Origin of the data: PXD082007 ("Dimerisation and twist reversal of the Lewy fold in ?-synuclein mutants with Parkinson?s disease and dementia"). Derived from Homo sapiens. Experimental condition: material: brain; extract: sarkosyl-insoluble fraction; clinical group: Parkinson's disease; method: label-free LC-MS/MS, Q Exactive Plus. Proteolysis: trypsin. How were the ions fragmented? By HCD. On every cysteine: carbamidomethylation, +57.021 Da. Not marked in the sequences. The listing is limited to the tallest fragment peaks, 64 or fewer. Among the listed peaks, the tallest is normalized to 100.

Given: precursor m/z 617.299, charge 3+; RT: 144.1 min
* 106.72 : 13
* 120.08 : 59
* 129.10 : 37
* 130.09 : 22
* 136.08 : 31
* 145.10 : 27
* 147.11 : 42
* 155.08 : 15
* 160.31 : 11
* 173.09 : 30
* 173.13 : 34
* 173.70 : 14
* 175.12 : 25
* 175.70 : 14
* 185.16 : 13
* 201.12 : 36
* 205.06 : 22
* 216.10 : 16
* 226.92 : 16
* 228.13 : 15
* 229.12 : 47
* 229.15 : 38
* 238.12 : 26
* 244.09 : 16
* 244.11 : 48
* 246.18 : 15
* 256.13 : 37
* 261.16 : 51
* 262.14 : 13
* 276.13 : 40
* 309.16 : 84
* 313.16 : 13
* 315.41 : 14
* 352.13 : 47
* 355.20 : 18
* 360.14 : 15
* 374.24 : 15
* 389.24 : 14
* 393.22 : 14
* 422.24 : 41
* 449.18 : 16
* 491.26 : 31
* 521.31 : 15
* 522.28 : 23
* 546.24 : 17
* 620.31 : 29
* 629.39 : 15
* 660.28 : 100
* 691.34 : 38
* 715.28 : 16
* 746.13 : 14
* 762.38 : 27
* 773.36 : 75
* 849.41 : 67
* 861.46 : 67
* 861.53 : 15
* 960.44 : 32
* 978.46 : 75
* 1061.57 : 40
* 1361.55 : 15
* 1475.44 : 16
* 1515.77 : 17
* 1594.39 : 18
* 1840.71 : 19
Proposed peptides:
1) M[+15.9949]GFPPNIVESAAENMVK | high
Formula: C80H128N20O26S2
Calculated mass: 1848.8750 Da
Share of listed intensity explained: 49%
Backbone bonds with an ion: 14 of 16
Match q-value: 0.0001
From protein: Succinate--CoA ligase [ADP-forming] subunit beta, mitochondrial (SUCLA2, Q9P2R7)
Protein positions: 226-242
Species: Homo sapiens
Observed mass: 1848.875 Da
Order taken from the database: M1-G2, N14-M15
Assigned peaks: 120.08 imm. F | 129.10 y(1)-H2O+ | 130.09 y(1)-NH3+ | 147.11 y(1)+ | 205.06 b(2)+ | 229.15 y(2)-NH3+ | 246.18 y(2)+ | 309.16 PPN internal | 352.13 b(3)+ | 422.24 PPNI internal | 449.18 b(4)+ | 491.26 y(4)+ | 521.31 PPNIV internal | 546.24 b(5)+ | 620.31 y(5)+ | 660.28 b(6)+ | 691.34 y(6)+ | 762.38 y(7)+ | 773.36 b(7)+ | 849.41 y(8)+ | 960.44 y(9)-H2O+ | 978.46 y(9)+